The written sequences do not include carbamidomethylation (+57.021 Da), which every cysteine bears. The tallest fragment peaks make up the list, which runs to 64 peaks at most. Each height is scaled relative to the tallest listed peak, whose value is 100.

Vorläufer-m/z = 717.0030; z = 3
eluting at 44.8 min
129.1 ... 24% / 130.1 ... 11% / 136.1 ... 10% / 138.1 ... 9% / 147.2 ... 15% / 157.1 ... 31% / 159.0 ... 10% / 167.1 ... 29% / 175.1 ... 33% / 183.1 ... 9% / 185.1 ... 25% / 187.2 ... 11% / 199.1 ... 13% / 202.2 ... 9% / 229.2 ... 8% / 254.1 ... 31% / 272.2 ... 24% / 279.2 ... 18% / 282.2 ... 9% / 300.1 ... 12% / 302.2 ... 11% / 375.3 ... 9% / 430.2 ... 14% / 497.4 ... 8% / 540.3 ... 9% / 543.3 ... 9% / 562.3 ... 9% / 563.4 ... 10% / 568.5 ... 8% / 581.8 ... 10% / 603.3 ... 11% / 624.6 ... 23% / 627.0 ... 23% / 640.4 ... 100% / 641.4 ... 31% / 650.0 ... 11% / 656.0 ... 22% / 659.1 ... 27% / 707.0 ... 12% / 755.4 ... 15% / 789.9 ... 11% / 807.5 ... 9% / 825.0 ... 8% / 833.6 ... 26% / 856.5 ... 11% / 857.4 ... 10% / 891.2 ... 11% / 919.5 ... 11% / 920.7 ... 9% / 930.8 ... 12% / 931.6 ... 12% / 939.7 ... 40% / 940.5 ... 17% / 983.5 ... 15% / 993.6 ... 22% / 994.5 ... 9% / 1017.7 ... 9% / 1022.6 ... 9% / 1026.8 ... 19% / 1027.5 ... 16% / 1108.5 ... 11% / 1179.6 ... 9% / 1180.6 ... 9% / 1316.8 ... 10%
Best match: PSSPDSFDHADHTDPIALAR, probability 99%
Molecular formula: C92H137N27O33 | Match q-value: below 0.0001 | Protein: Transcriptional regulator, MarR family protein (MSMEG_1492, A0QSI6) | Location: 2-21 | Taxon: Mycolicibacterium smegmatis | Measured neutral mass: 2147.987 Da | Residues the ladder does not order: F7-D8, T13-D14, A17-A19
Peak assignments: 640.4 y6+ | 939.7 y17++ | 175.1 y1+ | 641.4 y6+ M+1 | 157.1 a2+ or y1-H2O+ | 254.1 b3-H2O+ | 167.1 b2-H2O+ | 659.1 y12++ or b19+++ | 833.6 y15++ | 185.1 b2+ | 272.2 b3+ | 993.6 y9+ | 1026.8 y19++ | 755.4 y7+ or b14++ | 430.2 y4+ | 856.5 y8+ | 789.9 y14++ | 1108.5 y10+ | 891.2 y16++ | 1316.8 y12+ | 1179.6 y11+ | 543.3 y5+ | 994.5 y9+ M+1 | 497.4 y9++

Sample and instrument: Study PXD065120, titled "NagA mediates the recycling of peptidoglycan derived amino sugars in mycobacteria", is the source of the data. Sampled organism(s): Mycolicibacterium smegmatis. The proteins were cleaved with trypsin. Data acquired on Orbitrap Fusion. Expect fragment mass errors of up to 0.5 m/z.